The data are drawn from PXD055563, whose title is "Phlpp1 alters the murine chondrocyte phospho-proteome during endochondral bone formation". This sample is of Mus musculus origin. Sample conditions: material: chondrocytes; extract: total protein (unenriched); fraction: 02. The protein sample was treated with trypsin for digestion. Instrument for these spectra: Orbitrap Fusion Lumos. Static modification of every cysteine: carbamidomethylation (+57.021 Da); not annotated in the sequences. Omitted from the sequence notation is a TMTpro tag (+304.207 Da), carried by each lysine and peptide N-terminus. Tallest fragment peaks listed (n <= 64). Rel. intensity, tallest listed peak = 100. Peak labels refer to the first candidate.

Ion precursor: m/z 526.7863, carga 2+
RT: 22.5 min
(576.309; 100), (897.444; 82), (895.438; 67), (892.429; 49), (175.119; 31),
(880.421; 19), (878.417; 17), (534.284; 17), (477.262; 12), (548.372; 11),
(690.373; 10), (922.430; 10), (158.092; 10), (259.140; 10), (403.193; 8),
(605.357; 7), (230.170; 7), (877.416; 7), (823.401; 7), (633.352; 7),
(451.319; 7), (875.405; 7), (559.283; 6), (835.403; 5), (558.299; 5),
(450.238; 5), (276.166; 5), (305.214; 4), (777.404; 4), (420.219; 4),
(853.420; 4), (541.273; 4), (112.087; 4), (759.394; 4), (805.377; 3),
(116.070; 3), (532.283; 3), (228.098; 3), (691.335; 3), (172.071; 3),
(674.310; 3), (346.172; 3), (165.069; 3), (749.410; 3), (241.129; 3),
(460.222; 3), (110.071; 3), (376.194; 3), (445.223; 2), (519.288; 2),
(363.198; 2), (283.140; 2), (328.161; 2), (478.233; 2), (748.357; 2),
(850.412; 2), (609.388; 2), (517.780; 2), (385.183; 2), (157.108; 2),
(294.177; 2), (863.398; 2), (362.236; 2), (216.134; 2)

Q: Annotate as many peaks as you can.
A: {"y1": 175.119, "y2": 276.166, "y3": 363.198, "y4": 420.219, "y5": 519.288, "y6": 576.309, "y7": 691.335, "y7++": 346.172, "b1": 362.236, "b2": 477.262, "b3": 534.284, "b4": 633.352, "b5": 690.373, "b6": 777.404, "y1-H2O": 157.108, "y1-NH3": 158.092, "y2-NH3": 259.140, "y4-NH3": 403.193, "y6-H2O": 558.299, "y6-NH3": 559.283, "y7-NH3": 674.310, "b6-H2O": 759.394, "a4": 605.357, "a6": 749.410, "prec-H2O++": 517.780, "imm(R-NH3)": 112.087, "cleaved tag": 305.214}

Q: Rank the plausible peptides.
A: GDGVGSTR (confidence 99%)